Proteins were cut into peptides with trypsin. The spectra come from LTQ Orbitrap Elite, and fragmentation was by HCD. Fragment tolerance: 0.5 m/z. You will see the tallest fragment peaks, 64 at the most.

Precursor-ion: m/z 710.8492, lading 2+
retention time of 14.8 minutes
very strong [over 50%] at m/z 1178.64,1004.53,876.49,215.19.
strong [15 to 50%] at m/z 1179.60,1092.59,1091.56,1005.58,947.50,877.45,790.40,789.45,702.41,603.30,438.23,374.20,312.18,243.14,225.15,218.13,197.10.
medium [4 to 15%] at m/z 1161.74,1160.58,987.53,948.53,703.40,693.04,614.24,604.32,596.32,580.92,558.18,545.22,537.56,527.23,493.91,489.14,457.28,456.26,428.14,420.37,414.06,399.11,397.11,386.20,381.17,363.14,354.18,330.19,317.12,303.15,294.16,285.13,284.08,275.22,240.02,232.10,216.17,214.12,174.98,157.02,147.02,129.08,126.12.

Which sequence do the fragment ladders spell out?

The uncharged mass of the precursor at m/z 710.8492 (2+) is 1419.684 Da.

y ladder, read from the C-terminal end, beginning with water plus a proton (19.018):
y1 147.02: +128.00 = K/Q
y2 218.13: +71.11 = A
y3 317.12: +98.99 = V
y4 374.20: +57.08 = G
y6 603.30: +229.10 = a gap that may be D + N, or K/Q + T (this step gives no order)
y7 702.41: +99.11 = V
y8 789.45: +87.04 = S
y9 876.49: +87.04 = S
y10 947.50: +71.01 = A
y11 1004.53: +57.03 = G
y12 1091.56: +87.03 = S
y13 1178.64: +87.08 = S
Taking the last y ion from MH+ leaves 242.05 = a gap that may be E + L/I, or K/Q + N (this step gives no order)

b series from the N-terminal end, starting value H+ (1.007):
b2 243.14: +242.13 = a gap that may be E + L/I, or K/Q + N (this step gives no order)
b3 330.19: +87.05 = S
b? 545.22: +215.03 = a gap that may be K/Q + S, or N + T (this step gives no order)

The steps fix [242.13 Da]SSGASSV[229.10 Da]GVA(K/Q), where a mass stands for residues that they leave open.

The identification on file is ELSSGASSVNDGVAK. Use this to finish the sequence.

Gap 242.13 -> EL (242.127)
Gap 229.10 -> ND (229.070)
Total: 1419.684 Da calculated, 1419.684 Da from the precursor.

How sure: high
Identified fragments: 129.08 (y1-H2O); 147.02 (y1); 215.19 (a2); 218.13 (y2); 225.15 (b2-H2O); 243.14 (b2); 312.18 (b3-H2O); 317.12 (y3); 330.19 (b3); 374.20 (y4); 386.20 (y8-H2O^2); 399.11 (b4-H2O); 456.26 (b5-H2O); 493.91 (y11-H2O^2); 527.23 (b6-H2O); 545.22 (b6); 580.92 (y13-H2O^2); 603.30 (y6); 604.32 (y6 iso1); 614.24 (b7-H2O); 702.41 (y7); 703.40 (y7 iso1); 789.45 (y8); 790.40 (y8 iso1); 876.49 (y9); 877.45 (y9 iso1); 947.50 (y10); 948.53 (y10 iso1); 987.53 (y11-NH3); 1004.53 (y11); 1005.58 (y11 iso1); 1091.56 (y12); 1092.59 (y12 iso1); 1160.58 (y13-H2O); 1178.64 (y13); 1179.60 (y13 iso1)